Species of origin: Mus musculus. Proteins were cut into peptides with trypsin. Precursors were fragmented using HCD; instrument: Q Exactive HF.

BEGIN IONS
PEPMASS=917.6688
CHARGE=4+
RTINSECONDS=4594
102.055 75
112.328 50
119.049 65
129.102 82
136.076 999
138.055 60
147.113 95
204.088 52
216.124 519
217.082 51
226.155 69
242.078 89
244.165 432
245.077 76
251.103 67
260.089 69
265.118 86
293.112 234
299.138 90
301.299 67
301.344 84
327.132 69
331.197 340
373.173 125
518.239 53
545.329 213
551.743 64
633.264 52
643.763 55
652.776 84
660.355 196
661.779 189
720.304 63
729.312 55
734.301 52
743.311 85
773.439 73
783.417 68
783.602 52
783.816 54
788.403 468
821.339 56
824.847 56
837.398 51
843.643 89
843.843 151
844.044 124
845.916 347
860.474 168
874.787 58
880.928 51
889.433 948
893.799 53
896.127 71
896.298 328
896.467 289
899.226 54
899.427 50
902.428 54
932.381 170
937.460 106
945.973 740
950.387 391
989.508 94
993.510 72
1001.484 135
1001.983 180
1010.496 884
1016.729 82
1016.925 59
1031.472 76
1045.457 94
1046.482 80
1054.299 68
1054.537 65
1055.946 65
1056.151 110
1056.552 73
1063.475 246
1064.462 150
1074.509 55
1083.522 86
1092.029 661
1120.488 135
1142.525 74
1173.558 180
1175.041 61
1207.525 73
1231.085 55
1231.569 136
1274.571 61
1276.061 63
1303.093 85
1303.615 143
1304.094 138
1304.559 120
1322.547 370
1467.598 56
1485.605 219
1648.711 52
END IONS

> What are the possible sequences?
EDMTRSTELGSDYYELSDSRGSAQESLDTISPK [firm, 99%]

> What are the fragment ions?
147.113 y1 | 244.165 y2 | 331.197 y3 | 545.329 y5 | 660.355 y6 | 773.439 y7 | 860.474 y8 | 989.508 y9 | 788.403 y15^2 | 845.916 y16^2 | 889.433 y17^2 | 945.973 y18^2 | 1010.496 y19^2 | 1092.029 y20^2 | 1173.558 y21^2 | 1231.085 y22^2 | 1274.571 y23^2 | 1303.093 y24^2 | 245.077 b2 | 633.264 b5 | 720.304 b6 | 821.339 b7 | 950.387 b8 | 1063.475 b9 | 1120.488 b10 | 1207.525 b11 | 1322.547 b12 | 661.779 b12^2 | 1485.605 b13 | 743.311 b13^2 | 824.847 b14^2 | 1276.061 b23^2 | 129.102 y1-H2O | 226.155 y2-H2O | 837.398 y16-NH3^2 | 880.928 y17-NH3^2 | 937.460 y18-NH3^2 | 1001.484 y19-H2O^2 | 1001.983 y19-NH3^2 | 1083.522 y20-NH3^2 | 932.381 b8-H2O | 1045.457 b9-H2O | 551.743 b10-H2O^2 | 1304.559 b12-H2O | 652.776 b12-H2O^2 | 1467.598 b13-H2O | 734.301 b13-H2O^2 | 102.055 a1 | 217.082 a2 | 242.078 int. GSD-H2O | 260.089 int. GSD | 265.118 int. YE-CO | 293.112 int. YE | 299.138 int. YY-CO | 327.132 int. YY | 373.173 int. LGSD | 136.076 imm Y

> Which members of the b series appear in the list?
b2, b5, b6, b7, b8, b9, b10, b11, b12, b13, b14 and b23.

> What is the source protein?
Microtubule-associated protein 2 (Map2, P20357), residues 578 to 610.

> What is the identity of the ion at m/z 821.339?
m/z 821.339, ion b7, the first 7 residues (EDMTRST), charge 1+.